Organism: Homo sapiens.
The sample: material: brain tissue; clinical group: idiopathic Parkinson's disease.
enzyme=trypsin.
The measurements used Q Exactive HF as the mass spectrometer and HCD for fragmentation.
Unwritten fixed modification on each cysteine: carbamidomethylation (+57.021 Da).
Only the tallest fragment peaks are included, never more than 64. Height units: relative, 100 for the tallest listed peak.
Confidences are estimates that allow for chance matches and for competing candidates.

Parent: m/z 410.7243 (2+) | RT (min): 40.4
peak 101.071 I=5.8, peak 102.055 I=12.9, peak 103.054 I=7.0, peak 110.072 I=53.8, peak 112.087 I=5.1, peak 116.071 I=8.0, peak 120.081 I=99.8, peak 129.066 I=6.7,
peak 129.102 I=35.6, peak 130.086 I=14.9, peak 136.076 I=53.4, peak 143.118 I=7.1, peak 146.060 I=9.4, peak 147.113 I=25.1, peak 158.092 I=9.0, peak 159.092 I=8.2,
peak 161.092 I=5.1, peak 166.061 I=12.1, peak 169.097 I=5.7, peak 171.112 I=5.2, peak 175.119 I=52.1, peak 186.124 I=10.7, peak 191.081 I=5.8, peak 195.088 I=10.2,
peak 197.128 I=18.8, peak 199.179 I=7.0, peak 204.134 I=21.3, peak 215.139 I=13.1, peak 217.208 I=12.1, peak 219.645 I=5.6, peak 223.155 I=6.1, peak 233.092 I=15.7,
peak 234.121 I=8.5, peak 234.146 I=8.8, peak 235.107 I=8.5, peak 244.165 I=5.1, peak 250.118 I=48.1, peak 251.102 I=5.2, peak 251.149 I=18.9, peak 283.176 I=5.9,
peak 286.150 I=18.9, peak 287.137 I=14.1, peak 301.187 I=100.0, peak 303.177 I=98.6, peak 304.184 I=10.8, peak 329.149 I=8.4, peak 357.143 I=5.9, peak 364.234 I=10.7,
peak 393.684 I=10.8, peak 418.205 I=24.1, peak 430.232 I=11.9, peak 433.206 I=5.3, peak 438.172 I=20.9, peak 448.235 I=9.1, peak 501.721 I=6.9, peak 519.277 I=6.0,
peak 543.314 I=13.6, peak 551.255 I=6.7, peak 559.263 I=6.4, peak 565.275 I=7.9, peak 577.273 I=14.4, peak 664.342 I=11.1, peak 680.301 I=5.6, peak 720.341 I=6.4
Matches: {"TSLGEVSK": 0.45, "TSLLGDSK": 0.10, "TSLSPTSK": 0.05, "something else": 0.40}
Another sequence also explains some of the peaks.
Identified fragments, assuming the first: 129.102 -> y1-H2O, 147.113 -> y1, 130.086 -> y1-NH3, 102.055 -> Imm-E, 234.146 -> y2, 519.277 -> y5, 161.092 -> a2